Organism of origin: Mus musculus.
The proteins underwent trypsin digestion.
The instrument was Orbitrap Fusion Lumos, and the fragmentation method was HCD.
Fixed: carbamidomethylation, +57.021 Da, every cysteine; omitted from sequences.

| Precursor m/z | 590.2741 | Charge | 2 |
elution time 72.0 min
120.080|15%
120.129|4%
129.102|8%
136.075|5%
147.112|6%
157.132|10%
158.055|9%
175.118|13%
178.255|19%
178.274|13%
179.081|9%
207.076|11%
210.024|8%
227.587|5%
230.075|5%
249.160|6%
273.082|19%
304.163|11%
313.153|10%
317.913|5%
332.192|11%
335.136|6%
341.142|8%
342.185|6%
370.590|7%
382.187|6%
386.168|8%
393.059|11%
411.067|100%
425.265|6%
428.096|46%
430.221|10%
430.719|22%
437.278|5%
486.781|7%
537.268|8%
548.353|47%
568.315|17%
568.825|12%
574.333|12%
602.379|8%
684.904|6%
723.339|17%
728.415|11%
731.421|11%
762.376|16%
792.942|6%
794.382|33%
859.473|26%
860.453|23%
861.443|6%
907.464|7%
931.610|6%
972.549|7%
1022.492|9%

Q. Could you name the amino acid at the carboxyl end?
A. K, lysine.

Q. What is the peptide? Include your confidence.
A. (carb)-NDIAWNFEK
Confidence: good

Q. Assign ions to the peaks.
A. 120.08 imm. F, 129.10 y(1)-H2O, 147.11 y(1), 158.06 b(1), 273.08 b(2), 386.17 b(3), 537.27 y(4), 723.34 y(5), 794.38 y(6), 907.46 y(7), 1022.49 y(8)

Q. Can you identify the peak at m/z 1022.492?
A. The m/z 1022.492 peak is y(8), meaning the last 8 residues (DIAWNFEK), charge 1+.